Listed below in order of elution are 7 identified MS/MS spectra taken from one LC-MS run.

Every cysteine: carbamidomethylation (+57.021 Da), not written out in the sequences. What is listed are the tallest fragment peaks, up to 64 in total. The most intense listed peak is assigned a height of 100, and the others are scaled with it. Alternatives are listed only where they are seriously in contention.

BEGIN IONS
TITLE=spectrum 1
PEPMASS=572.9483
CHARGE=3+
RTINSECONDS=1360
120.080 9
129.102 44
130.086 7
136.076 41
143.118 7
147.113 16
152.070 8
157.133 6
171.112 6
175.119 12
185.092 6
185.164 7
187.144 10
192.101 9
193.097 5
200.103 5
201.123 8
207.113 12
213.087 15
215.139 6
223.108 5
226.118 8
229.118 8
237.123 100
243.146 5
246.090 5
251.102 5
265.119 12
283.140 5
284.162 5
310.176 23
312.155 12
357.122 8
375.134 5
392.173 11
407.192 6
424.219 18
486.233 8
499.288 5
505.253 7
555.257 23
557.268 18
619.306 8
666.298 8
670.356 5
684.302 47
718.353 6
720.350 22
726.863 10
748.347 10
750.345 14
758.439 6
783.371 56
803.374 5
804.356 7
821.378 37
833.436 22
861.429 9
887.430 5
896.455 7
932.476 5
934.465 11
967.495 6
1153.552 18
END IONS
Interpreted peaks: 147.11 [y1], 310.18 [y2], 424.22 [y3], 555.26 [y4], 684.30 [y5], 783.37 [y6], 896.46 [y7], 967.50 [y8], 1153.55 [y10], 726.86 [y13++], 265.12 [b2], 750.35 [b7], 821.38 [b8], 934.47 [b9], 129.10 [y1-H2O], 130.09 [y1-NH3], 407.19 [y3-NH3], 666.30 [y5-H2O], 718.35 [y13-NH3++], 803.37 [b8-H2O], 804.36 [b8-NH3], 237.12 [a2], 201.12 [int VE-CO], 229.12 [int VE], 243.15 [int NK], 246.09 [int MN], 357.12 [int EMN-H2O], 375.13 [int EMN], 136.08 [Imm-Y]
Peptide: TYGNKGEAIVEMNYK
Confidence: high, 99%

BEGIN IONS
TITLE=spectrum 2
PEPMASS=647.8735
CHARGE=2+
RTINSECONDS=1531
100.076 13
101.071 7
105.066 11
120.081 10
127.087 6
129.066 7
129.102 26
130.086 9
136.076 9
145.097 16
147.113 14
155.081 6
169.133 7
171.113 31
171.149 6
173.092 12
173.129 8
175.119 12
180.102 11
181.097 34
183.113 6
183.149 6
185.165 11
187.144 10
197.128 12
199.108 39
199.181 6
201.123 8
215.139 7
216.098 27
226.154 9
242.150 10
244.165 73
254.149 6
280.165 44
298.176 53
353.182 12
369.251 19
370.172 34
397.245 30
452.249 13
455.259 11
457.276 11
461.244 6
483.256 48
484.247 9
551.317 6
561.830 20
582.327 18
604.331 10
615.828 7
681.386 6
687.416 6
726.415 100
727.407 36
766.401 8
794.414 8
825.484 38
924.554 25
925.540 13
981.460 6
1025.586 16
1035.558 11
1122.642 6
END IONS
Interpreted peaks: 147.11 [y1], 244.17 [y2], 726.42 [y7], 825.48 [y8], 924.55 [y9], 1122.64 [y11], 561.83 [y11++], 173.09 [b2], 129.10 [y1-H2O], 130.09 [y1-NH3], 226.15 [y2-H2O], 155.08 [b2-H2O], 353.18 [b4-H2O], 452.25 [b5-H2O], 551.32 [b6-H2O], 145.10 [a2], 242.15 [a3], 280.17 [int PTV-H2O], 298.18 [int PTV], 370.17 [int PSNA], 397.25 [int PTVV], 483.26 [int PSNAI]
Peptide: ATPTVVPSNAIPK
Confidence: high, 99%

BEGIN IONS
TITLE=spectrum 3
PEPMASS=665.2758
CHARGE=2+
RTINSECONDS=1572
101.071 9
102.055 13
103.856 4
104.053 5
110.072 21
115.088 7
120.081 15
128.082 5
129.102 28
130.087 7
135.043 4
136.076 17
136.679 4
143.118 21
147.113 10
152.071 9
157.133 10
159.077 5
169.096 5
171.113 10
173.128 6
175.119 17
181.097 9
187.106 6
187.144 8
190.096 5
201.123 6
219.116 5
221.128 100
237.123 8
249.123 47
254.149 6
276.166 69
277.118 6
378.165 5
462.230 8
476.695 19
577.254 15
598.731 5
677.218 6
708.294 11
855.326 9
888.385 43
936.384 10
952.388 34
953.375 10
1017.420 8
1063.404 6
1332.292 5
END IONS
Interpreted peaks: 175.12 [y1], 276.17 [y2], 462.23 [y4], 577.25 [y5], 708.29 [y6], 855.33 [y7], 952.39 [y8], 476.70 [y8++], 249.12 [b2], 378.17 [b3], 888.39 [y8-CH4SO], 1063.40 [y9-H2O], 221.13 [a2], 277.12 [int FE], 102.06 [Imm-E], 104.05 [Imm-M], 120.08 [Imm-F]
Peptide: TFEPM[+15.9949]MDADTR
Confidence: fairly high, 95%

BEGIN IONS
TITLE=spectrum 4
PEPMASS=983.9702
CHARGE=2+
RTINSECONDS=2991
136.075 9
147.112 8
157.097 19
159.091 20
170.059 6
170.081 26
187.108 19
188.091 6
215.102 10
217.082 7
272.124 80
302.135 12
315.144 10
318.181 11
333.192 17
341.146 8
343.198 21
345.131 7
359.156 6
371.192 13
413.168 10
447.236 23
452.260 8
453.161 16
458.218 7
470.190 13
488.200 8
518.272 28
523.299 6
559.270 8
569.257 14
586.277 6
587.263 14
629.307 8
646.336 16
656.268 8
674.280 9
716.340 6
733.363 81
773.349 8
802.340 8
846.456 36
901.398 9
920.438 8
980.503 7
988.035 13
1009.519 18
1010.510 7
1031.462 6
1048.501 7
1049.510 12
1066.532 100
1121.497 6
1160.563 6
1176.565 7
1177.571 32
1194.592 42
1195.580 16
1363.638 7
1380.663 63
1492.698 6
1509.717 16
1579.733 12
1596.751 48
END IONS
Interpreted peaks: 147.11 [y1], 333.19 [y2], 447.24 [y3], 518.27 [y4], 646.34 [y5], 733.36 [y6], 846.46 [y7], 1009.52 [y8], 1066.53 [y9], 1194.59 [y10], 1380.66 [y11], 1509.72 [y12], 1596.75 [y13], 157.10 [b2], 272.12 [b3], 371.19 [b4], 458.22 [b5], 587.26 [b6], 773.35 [b7], 901.40 [b8], 1121.50 [b10], 629.31 [y5-NH3], 716.34 [y6-NH3], 1049.51 [y9-NH3], 1176.57 [y10-H2O], 1177.57 [y10-NH3], 1363.64 [y11-NH3], 1492.70 [y12-NH3], 1579.73 [y13-NH3], 569.26 [b6-H2O], 343.20 [a4], 559.27 [a6], 187.11 [int VS], 215.10 [int VD], 217.08 [int SE], 302.14 [int DVS], 315.14 [int WQ], 136.08 [Imm-Y], 159.09 [Imm-W]
Peptide: GVDVSEWQGYISQANWK
Confidence: high, 99%

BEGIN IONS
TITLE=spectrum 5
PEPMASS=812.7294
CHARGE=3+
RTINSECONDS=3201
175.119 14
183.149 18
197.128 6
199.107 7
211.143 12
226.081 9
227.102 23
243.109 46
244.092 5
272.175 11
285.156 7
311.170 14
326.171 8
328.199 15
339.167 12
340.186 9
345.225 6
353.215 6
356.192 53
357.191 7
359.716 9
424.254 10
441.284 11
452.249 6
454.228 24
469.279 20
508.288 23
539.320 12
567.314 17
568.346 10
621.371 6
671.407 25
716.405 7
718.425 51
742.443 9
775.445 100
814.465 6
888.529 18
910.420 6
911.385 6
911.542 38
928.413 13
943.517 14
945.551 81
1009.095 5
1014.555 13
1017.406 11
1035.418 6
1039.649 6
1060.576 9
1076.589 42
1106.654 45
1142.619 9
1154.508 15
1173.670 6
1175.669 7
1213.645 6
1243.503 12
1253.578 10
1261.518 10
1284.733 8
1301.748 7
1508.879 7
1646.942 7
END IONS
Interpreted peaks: 175.12 [y1], 345.23 [y3], 508.29 [y4], 621.37 [y5], 718.43 [y6], 359.72 [y6++], 775.45 [y7], 888.53 [y8], 945.55 [y9], 1076.59 [y10], 1175.67 [y11], 1035.42 [b10], 1261.52 [b12], 328.20 [y3-NH3], 1017.41 [b10-H2O], 1243.50 [b12-H2O], 326.17 [int PEV]
Peptide: W[+15.9949]IGGTSAGCEPEVMGLGPIYAVR
Confidence: high, 98%

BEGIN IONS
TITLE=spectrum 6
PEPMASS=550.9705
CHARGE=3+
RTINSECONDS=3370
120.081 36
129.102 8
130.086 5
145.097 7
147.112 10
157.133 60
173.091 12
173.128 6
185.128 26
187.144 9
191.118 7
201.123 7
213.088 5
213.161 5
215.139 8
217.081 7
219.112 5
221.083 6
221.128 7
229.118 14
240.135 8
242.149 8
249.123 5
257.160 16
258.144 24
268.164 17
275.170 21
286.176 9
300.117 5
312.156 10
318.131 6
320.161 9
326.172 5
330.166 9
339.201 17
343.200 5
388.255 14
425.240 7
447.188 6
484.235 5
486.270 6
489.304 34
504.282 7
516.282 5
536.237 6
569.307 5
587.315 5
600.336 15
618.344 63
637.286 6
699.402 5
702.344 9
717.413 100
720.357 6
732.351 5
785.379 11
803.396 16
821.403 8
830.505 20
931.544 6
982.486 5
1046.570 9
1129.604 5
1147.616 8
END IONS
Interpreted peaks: 147.11 [y1], 275.17 [y2], 388.26 [y3], 489.30 [y4], 618.34 [y5], 717.41 [y6], 830.51 [y7], 931.54 [y8], 1046.57 [y9], 1147.62 [y10], 185.13 [b2], 286.18 [b3], 504.28 [b5], 720.36 [b7], 821.40 [b8], 129.10 [y1-H2O], 130.09 [y1-NH3], 257.16 [y2-H2O], 258.14 [y2-NH3], 600.34 [y5-H2O], 699.40 [y6-H2O], 1129.60 [y10-H2O], 268.16 [b3-H2O], 339.20 [b4-H2O], 486.27 [b5-H2O], 587.32 [b6-H2O], 702.34 [b7-H2O], 803.40 [b8-H2O], 157.13 [a2], 145.10 [int TA-CO], 173.09 [int TA], 187.14 [int LT-CO], 191.12 [int AF-CO], 201.12 [int VE-CO], 213.16 [int IV], 215.14 [int LT], 217.08 [int TD], 219.11 [int AF], 221.13 [int FT-CO], 229.12 [int VE], 242.15 [int LQ], 249.12 [int FT], 300.12 [int TDT-H2O], 312.16 [int DTI-H2O], 318.13 [int TDT], 320.16 [int TAF], 330.17 [int DTI], 343.20 [int TLQ], 120.08 [Imm-F]
Peptide: ALTAFTDTIVETLQK
Confidence: high, 99%

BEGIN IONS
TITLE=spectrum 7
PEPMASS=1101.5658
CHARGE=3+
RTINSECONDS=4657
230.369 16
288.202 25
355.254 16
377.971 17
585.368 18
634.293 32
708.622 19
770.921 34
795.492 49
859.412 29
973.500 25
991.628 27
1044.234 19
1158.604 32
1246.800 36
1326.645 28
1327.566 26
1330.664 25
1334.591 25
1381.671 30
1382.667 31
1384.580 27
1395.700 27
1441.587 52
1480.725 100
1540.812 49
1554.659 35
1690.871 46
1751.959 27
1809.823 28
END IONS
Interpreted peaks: 288.20 [y2], 634.29 [y5], 1327.57 [y11], 1384.58 [y12], 1441.59 [y13], 1554.66 [y14], 585.37 [b5], 795.49 [b7], 991.63 [b9], 1246.80 [b12]
Peptide: KIETLPIPVIAAINGFALGGGCELSM[+15.9949]ACDIR
Confidence: fairly high, 90%

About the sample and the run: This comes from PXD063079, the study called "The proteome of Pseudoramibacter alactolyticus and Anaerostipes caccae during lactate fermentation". The study's record names Anaerostipes caccae and Pseudoramibacter alactolyticus. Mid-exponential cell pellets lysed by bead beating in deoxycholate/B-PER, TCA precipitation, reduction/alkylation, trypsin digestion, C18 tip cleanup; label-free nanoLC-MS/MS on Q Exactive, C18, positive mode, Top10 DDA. Sample details: material: cells; time: mid-exponential phase. Digested with trypsin. Fragmentation: HCD; instrument: Q Exactive.